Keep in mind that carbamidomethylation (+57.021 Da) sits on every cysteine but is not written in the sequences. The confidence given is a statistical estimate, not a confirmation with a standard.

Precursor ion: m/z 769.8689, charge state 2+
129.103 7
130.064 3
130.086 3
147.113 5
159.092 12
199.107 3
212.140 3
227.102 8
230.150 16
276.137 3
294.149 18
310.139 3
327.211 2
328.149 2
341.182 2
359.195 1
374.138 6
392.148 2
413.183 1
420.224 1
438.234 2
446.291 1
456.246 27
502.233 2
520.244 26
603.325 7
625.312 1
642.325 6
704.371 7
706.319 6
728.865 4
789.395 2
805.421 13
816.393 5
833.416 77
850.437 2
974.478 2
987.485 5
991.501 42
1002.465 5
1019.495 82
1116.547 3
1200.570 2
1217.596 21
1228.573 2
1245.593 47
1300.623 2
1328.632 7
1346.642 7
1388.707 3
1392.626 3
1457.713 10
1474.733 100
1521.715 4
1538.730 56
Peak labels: [(1019.495, "b8"), (833.416, "b7"), (1538.730, "parent"), (1245.593, "b10"), (991.501, "a8"), (456.246, "y4-CH4SO"), (520.244, "y4"), (1217.596, "a10"), (294.149, "y2"), (230.150, "y2-CH4SO"), (805.421, "a7"), (159.092, "imm(W)"), (227.102, "int. PE"), (129.103, "y1-H2O"), (1328.632, "b11-CH4SO"), (603.325, "b5"), (704.371, "b6"), (374.138, "int. PEM(+15.99)"), (706.319, "y5"), (642.325, "y5-CH4SO"), (1002.465, "b8-NH3"), (147.113, "y1"), (816.393, "b7-NH3"), (1392.626, "b11"), (276.137, "y2-H2O"), (130.086, "y1-NH3"), (199.107, "int. PE-CO"), (1116.547, "b9"), (1228.573, "b10-NH3"), (502.233, "y4-H2O"), (327.211, "b3"), (359.195, "y3-CH4SO"), (413.183, "int. EWP")]
Top hit: RVAFETEWPEM(+15.99)K
Estimated confidence: 0.99
Mods: oxidation on M11
Elemental formula: C69H103N17O21S
Calculated mass: 1537.7235 Da
Mass error: -0.2 ppm
Intensity explained: 77%
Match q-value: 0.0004
From protein: glutathione transferase (LOC113497263, A0A7E5VWQ0)
Species: Trichoplusia ni
Order not shown by the fragments: R1-A3, F4-E5

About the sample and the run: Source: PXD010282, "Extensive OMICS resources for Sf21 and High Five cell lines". Species in the dataset: Spodoptera frugiperda and Trichoplusia ni. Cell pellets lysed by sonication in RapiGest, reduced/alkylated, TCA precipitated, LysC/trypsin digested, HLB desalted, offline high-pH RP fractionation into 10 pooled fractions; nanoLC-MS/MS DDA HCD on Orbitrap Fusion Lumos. Sample conditions: strain: High Five; material: cells; extract: tryptic peptides, high pH reversed-phase prefractionated; method: MaxQuant Andromeda peak list, HCD FTMS. Digest: trypsin. The peak lists were processed by MaxQuant, which moves fragments of known charge to their 1+ m/z.